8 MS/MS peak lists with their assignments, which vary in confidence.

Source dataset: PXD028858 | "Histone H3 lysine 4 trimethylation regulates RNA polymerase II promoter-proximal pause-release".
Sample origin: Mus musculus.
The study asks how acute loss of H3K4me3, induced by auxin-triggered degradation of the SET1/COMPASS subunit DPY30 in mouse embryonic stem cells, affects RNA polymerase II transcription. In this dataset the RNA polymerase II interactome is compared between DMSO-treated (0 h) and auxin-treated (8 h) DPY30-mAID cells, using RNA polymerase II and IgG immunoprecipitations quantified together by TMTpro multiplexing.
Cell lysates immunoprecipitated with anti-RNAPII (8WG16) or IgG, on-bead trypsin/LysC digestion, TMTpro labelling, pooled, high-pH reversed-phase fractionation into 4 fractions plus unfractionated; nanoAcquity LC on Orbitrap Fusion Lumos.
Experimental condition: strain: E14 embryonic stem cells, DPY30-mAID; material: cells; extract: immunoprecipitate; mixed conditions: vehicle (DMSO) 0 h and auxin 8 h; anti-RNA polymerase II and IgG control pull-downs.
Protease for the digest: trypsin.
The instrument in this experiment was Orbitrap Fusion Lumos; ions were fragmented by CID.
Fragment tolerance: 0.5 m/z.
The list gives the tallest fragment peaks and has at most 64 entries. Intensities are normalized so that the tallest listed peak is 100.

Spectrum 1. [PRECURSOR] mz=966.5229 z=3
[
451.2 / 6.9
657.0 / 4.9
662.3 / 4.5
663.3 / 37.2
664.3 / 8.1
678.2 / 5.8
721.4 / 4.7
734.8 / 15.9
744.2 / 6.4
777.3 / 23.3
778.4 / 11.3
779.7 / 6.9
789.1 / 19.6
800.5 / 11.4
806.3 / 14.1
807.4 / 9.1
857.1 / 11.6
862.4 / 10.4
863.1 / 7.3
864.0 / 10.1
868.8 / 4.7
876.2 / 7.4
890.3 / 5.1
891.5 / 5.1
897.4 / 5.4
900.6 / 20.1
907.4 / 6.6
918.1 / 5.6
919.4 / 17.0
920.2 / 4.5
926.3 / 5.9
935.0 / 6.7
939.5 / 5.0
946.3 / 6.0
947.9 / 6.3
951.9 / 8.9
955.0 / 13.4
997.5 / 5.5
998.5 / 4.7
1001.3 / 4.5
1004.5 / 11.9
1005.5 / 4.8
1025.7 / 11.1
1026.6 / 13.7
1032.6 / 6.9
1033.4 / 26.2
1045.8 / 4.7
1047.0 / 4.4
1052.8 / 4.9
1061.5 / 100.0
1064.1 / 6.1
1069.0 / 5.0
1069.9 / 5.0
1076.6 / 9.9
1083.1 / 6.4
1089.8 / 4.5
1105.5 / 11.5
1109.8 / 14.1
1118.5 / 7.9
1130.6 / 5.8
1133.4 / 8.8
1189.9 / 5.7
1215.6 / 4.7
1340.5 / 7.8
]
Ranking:
1) [+304.2071]-VEGSEPTTPFNLFIGNLNPN[+0.9840]K[+304.2071], 0.60
2) [+304.2071]-VEGSEPTTPFNLFIGNLN[+0.9840]PNK[+304.2071], 0.25
Positional isomers that this scan does not fully resolve.
Species: Mus musculus
Annotation (first sequence): y1+ at 451.2, y3+ at 663.3, y3+ isotope at 664.3, y4+ at 777.3, b12++ at 789.1, b5+ at 806.3, b5+ isotope at 807.4, b13++ at 862.4, b14++ at 919.4, y7+ at 1061.5, b8+ at 1105.5

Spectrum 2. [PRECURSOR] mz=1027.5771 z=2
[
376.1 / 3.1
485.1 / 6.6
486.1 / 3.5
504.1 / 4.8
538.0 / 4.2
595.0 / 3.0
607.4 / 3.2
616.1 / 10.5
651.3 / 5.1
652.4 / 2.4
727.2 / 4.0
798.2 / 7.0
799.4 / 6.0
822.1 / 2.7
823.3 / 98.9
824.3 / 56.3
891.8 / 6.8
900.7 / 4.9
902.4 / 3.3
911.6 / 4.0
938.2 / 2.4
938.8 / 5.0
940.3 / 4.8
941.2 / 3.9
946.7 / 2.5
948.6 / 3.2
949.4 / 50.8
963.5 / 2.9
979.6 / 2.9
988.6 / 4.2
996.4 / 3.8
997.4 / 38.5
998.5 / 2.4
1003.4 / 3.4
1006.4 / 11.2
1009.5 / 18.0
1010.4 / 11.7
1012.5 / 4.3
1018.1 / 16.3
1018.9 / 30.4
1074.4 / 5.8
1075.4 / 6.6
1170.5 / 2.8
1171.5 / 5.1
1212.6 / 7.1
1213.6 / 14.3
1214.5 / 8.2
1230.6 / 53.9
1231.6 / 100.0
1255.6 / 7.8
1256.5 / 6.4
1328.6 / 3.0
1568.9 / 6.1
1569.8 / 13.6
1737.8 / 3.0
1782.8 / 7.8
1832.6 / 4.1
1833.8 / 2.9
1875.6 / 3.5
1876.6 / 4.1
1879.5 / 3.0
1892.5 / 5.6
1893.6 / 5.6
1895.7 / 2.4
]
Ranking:
1) [+304.2071]-AQFGDK[+304.2071]PSEGRPR as its M+1 isotope, 0.99
Molecular formula: C77[13C]14H147N23[15N]4O26; Theoretical neutral mass: 2052.1362 Da; Cleavages seen: 6 of 12; Species: Mus musculus
Annotation: b1+ at 376.1, y4+ at 485.1, b2+ at 504.1, y8++ at 616.1, b3+ at 651.3, b3+ isotope at 652.4, y7+ at 798.2, b5+ at 823.3, b5+ isotope at 824.3, precursor-H2O++ at 1018.1, precursor-NH3++ at 1018.9, y8-H2O+ at 1212.6, y8-NH3+ at 1213.6, y8-NH3+ isotope at 1214.5, y8+ at 1230.6, b6+ at 1255.6, b6+ isotope at 1256.5, y9-NH3+ at 1328.6

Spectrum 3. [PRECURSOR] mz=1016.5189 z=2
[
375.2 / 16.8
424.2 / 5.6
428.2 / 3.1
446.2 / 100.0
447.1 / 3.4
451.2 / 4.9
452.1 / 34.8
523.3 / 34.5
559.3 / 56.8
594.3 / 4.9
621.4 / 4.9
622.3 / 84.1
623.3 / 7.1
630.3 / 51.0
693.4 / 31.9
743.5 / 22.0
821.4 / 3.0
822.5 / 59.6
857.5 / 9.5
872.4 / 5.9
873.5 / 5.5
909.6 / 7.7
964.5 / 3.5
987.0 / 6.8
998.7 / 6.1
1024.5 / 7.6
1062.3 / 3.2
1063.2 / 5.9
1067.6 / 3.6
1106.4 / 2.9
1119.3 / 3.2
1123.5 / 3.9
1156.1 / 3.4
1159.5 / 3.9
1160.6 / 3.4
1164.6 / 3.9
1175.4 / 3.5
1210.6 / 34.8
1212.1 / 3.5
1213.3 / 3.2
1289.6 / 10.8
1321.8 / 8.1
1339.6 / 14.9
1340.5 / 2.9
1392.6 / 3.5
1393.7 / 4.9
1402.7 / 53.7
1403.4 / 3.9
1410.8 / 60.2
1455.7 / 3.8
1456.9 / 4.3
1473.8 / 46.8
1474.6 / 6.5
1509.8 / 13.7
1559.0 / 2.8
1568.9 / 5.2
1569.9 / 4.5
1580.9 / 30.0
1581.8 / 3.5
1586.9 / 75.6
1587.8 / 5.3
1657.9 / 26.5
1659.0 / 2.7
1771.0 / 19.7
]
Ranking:
1) [+304.2071]-FAVAESDC[+47.9847]NLAIALSR, 0.40
Annotation: y3+ at 375.2, a1+ at 424.2, y4-H2O+ at 428.2, y4+ at 446.2, y4+ isotope at 447.1, b1+ at 452.1, b2+ at 523.3, y5+ at 559.3, a3+ at 594.3, b3+ at 622.3, b3+ isotope at 623.3, y6+ at 630.3, b4+ at 693.4, y7+ at 743.5, b5+ at 822.5, y8+ at 857.5, b6+ at 909.6, b7+ at 1024.5, y10+ at 1123.5, b8+ at 1175.4, y11+ at 1210.6, b9+ at 1289.6, y12-H2O+ at 1321.8, y12+ at 1339.6, y12+ isotope at 1340.5, y13-H2O+ at 1392.6, y13-NH3+ at 1393.7, b10+ at 1402.7, y13+ at 1410.8, b11-H2O+ at 1455.7, b11-NH3+ at 1456.9, b11+ at 1473.8, b11+ isotope at 1474.6, y14+ at 1509.8, b12-H2O+ at 1568.9, y15+ at 1580.9, y15+ isotope at 1581.8, b12+ at 1586.9, b12+ isotope at 1587.8, b13+ at 1657.9, b13+ isotope at 1659.0, b14+ at 1771.0

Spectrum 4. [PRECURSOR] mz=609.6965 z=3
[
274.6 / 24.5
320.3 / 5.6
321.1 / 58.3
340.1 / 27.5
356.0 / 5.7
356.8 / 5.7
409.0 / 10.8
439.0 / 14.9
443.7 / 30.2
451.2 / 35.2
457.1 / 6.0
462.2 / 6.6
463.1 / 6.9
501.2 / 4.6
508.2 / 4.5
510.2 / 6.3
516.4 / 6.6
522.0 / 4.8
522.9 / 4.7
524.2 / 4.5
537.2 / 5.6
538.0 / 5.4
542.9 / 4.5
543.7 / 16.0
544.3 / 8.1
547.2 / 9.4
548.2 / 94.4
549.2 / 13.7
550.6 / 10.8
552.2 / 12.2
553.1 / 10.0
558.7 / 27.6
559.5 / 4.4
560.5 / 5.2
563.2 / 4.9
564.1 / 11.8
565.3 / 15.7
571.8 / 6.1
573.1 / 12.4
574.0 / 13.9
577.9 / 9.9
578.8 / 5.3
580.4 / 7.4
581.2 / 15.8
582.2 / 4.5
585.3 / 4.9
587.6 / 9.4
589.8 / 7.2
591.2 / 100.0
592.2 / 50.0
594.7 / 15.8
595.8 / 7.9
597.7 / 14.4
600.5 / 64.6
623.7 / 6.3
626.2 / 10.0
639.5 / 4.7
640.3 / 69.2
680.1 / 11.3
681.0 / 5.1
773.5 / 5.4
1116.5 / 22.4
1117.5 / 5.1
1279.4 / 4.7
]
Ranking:
1) [+304.2071]-IIQ[+0.9840]LLDDYPK[+304.2071], 0.45
Annotation: y2++ at 274.6, b5++ at 443.7, y1+ at 451.2, y5-H2O++ at 462.2, b6++ at 501.2, y2+ at 548.2, y2+ isotope at 549.2, b7++ at 558.7, b8++ at 640.3, b4+ at 773.5, b7+ at 1116.5, b7+ isotope at 1117.5

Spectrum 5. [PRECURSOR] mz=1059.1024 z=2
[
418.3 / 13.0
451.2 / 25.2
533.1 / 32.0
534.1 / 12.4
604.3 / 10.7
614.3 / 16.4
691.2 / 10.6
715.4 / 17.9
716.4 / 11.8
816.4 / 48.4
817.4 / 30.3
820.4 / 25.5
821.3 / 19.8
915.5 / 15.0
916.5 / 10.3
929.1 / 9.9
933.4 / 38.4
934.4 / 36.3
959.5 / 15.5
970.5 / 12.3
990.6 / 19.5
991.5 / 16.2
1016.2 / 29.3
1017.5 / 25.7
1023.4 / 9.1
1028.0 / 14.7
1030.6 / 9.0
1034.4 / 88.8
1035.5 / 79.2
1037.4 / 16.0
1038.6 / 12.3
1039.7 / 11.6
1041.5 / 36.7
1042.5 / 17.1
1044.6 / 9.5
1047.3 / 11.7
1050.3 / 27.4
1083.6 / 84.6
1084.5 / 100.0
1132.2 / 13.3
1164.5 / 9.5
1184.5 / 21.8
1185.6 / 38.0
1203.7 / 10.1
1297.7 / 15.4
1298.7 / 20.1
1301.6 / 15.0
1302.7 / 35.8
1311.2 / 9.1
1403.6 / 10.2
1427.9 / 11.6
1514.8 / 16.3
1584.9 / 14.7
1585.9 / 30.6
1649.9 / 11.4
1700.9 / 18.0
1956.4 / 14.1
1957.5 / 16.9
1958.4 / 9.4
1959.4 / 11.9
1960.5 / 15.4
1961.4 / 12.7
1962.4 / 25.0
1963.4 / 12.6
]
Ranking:
1) [+304.2071]-IDASELTPAVTTYK[+304.2071], 0.99
Molecular formula: C83[13C]14H159N17[15N]4O30; Theoretical neutral mass: 2116.1913 Da; Precursor mass error: -0.5 ppm; Cleavages seen: 11 of 13; Species: Streptococcus sp.
Annotation: b1+ at 418.3, y1+ at 451.2, b2+ at 533.1, b2+ isotope at 534.1, b3+ at 604.3, y2+ at 614.3, b4+ at 691.2, y3+ at 715.4, y4+ at 816.4, y4+ isotope at 817.4, b5+ at 820.4, y5+ or b6-H2O+ at 915.5, b6+ at 933.4, b7+ at 1034.4, precursor-H2O++ at 1050.3, y7+ at 1083.6, y8+ or b9-H2O+ at 1184.5, y9+ at 1297.7, b10+ at 1301.6, y12+ at 1584.9

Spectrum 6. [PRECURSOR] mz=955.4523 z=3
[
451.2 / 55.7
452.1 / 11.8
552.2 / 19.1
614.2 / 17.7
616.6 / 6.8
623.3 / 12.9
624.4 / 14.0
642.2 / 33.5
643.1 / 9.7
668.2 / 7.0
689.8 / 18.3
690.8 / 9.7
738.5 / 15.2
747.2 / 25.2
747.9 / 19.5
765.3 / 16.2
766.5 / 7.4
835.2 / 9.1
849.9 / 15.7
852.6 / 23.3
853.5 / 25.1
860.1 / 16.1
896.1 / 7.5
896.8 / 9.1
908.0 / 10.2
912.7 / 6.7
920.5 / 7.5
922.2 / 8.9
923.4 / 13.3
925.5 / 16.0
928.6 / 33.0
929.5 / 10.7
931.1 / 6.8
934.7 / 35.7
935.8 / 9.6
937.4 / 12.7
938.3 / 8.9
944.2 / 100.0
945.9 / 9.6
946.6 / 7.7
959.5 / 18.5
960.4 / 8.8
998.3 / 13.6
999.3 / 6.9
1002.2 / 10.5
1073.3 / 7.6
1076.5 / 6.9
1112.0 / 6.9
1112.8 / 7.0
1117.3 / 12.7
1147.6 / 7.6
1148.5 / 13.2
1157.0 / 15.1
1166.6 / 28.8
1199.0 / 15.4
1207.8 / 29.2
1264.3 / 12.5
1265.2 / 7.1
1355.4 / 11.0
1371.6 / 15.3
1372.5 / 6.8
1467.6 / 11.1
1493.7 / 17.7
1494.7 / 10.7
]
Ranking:
1) [+304.2071]-HSIPSEM[+15.9949]EFDPNSNPPC[+47.9847]YK[+304.2071], 0.40
Annotation: y1+ at 451.2, y1+ isotope at 452.1, y2+ at 614.2, b3+ at 642.2, b3+ isotope at 643.1, b9++ at 689.8, b10-H2O++ at 738.5, b10++ or y3-H2O+ at 747.2, y3+ at 765.3, b13++ at 896.8, b6-H2O+ at 937.4, b6-H2O+ isotope at 938.3, b14-H2O++ at 944.2, y5+ at 959.5, y5+ isotope at 960.4, b15++ at 1002.2, y6+ at 1073.3, y16++ at 1112.0, b18++ at 1207.8, y9+ at 1371.6, y9+ isotope at 1372.5, b10+ at 1493.7, b10+ isotope at 1494.7

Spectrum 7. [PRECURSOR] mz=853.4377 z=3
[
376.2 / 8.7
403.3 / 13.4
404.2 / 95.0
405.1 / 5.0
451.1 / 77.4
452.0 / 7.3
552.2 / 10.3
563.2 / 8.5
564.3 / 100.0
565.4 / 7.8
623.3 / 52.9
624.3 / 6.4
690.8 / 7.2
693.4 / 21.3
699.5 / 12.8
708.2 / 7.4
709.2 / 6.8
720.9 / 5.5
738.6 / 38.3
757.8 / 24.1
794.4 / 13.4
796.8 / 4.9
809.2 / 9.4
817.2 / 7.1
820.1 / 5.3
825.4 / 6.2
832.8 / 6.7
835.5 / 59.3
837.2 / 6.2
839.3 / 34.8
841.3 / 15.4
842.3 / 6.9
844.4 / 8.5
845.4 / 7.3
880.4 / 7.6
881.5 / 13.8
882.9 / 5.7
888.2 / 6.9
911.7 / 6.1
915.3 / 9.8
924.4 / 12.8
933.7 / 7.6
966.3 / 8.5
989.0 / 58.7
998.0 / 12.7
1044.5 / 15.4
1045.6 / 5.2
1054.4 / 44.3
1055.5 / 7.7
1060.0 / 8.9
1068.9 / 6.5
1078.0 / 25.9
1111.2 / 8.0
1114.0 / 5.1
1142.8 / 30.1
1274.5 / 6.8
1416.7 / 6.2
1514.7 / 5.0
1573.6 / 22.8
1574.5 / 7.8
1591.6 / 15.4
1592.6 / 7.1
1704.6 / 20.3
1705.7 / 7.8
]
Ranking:
1) [+304.2071]-VPFC[+47.9847]PM[+15.9949]VGSEVYSTEIK[+304.2071], 0.35
Annotation: a1+ at 376.2, b1+ at 404.2, b1+ isotope at 405.1, y1+ at 451.1, y1+ isotope at 452.0, y2+ at 564.3, y2+ isotope at 565.4, y3+ at 693.4, b10++ at 708.2, b11++ at 757.8, y4+ at 794.4, b12++ at 839.3, y13++ at 880.4, y5+ at 881.5, b13++ at 882.9, b14-H2O++ at 924.4, b15-H2O++ at 989.0, b15++ at 998.0, y6+ at 1044.5, b16++ at 1054.4, y16-H2O++ at 1068.9, y16++ at 1078.0, y10+ at 1416.7, b11+ at 1514.7

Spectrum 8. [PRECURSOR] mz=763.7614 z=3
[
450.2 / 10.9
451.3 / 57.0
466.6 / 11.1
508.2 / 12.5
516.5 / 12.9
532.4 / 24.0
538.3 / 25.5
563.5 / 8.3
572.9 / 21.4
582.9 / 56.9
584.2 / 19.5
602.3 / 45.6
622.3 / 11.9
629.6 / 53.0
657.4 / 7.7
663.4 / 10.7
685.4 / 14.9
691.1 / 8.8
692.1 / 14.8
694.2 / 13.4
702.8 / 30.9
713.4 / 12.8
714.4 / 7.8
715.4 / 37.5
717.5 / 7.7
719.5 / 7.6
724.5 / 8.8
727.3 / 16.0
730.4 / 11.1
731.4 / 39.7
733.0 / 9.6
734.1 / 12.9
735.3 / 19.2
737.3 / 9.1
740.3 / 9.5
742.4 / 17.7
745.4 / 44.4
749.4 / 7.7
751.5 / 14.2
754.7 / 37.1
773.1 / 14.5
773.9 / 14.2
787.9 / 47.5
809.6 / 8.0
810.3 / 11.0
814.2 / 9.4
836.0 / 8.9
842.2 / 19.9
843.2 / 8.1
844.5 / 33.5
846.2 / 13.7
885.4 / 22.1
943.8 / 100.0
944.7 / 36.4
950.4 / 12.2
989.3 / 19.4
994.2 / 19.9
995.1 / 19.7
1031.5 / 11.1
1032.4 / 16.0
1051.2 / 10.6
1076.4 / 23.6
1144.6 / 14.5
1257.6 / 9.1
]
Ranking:
1) [+304.2071]-VVVENGELIM[+15.9949]GILC[+47.9847]K[+304.2071], 0.40
Annotation: y1+ at 451.3, b7++ at 516.5, b8++ at 572.9, y2-H2O+ at 584.2, y2+ at 602.3, b9++ at 629.6, b10++ at 702.8, b4-H2O+ at 713.4, b4-H2O+ isotope at 714.4, y3+ at 715.4, b4+ or b11++ at 731.4, b12++ at 787.9, y12++ or b13++ at 844.5, y14++ at 943.8, b7+ at 1031.5, y6+ at 1032.4, b8+ at 1144.6